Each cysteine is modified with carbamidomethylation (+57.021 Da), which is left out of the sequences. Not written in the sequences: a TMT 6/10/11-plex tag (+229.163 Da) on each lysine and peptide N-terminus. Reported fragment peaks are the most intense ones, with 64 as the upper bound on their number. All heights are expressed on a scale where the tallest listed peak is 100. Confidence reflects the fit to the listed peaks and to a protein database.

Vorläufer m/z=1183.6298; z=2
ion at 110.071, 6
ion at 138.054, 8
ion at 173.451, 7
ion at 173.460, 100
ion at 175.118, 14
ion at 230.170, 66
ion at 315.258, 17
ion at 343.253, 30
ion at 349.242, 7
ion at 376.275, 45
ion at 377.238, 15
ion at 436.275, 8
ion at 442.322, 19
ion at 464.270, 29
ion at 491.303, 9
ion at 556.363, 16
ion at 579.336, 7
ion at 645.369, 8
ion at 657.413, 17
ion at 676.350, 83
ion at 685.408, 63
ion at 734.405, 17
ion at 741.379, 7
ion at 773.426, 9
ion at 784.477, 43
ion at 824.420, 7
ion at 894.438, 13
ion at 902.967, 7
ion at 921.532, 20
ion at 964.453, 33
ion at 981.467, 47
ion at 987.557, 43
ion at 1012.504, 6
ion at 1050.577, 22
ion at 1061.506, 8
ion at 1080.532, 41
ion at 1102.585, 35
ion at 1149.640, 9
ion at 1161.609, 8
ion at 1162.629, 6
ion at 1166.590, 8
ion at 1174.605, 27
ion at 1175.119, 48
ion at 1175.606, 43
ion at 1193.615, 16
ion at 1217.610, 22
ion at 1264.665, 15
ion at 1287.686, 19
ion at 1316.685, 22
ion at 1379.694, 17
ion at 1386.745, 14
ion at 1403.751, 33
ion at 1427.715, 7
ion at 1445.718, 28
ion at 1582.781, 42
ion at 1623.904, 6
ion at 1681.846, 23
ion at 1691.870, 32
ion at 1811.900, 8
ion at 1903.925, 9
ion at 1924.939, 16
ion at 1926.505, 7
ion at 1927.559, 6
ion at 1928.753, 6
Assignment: LVNEVHEVDDTIQTLQQR, 99%
Mods: only the fixed ones; Theoretical neutral mass: 2365.2440 Da; Explained intensity: 48%; Bonds covered: 13 of 17; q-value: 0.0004; Organism: Homo sapiens; Observed mass: 2365.245 Da
Peak labels: {"y(1)": 175.118, "y(5)": 645.369, "y(6)": 773.426, "y(8)": 987.557, "y(9)": 1102.585, "y(10)": 1217.610, "y(11)": 1316.685, "y(12)": 1445.718, "y(13)": 1582.781, "y(14)": 1681.846, "y(16)": 1924.939, "y(17)^2+": 1012.504, "b(1)": 343.253, "b(2)": 442.322, "b(3)": 556.363, "b(4)": 685.408, "b(5)": 784.477, "b(6)": 921.532, "b(7)": 1050.577, "b(8)": 1149.640, "b(9)": 1264.665, "b(10)": 1379.694, "y(12)-H2O": 1427.715, "b(14)-H2O^2+": 902.967, "a(1)": 315.258, "a(4)": 657.413, "precursor-NH3^2+": 1175.119, "immonium H": 110.071, "cleaved tag": 230.170}

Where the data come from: The sample was sourced from Homo sapiens. Sample details: material: sperm from semen; clinical group: normal. Enzymatic digestion was performed using trypsin. Instrument used: Orbitrap Fusion. Fragmentation used: HCD.